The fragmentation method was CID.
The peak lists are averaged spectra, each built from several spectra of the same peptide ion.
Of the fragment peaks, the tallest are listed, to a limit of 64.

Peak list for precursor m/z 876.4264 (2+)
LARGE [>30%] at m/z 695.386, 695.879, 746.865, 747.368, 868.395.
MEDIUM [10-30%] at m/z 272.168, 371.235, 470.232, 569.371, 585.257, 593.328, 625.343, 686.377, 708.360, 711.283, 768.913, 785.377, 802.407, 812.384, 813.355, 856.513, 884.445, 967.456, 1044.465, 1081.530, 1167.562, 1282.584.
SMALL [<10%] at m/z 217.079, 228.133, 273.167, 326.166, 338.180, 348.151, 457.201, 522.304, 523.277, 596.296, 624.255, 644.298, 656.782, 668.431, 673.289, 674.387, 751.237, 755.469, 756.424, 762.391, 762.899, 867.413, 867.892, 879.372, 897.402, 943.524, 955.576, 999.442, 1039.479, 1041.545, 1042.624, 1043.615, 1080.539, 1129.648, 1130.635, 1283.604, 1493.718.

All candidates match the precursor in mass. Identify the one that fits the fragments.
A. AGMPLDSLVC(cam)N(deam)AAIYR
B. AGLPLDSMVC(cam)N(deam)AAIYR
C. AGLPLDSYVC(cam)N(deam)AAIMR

A, namely AGMPLDSLVC(cam)N(deam)AAIYR. Matches among the b and y ions: 16 for A, 10 for B and 1 for C.

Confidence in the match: confident, 99%
Peak annotations:
mz,ion
747.368,y(13)(2+) 13C
746.865,y(13)(2+)
868.395,y(7)
967.456,y(8)
812.384,y(14)(2+)
708.360,y(6)
585.257,b(6)
884.445,b(9)
1282.584,y(11)
1044.465,b(10)
625.343,internal PLDSLV
1167.562,y(10)
593.328,y(5)
1081.530,y(9) 13C
470.232,b(5)
785.377,b(8)
1080.539,y(9)
522.304,y(4)
867.413,parent-18(2+)
338.180,y(2)
1283.604,y(11) 13C
867.892,parent-17(2+)
326.166,internal PLD
457.201,internal MPLD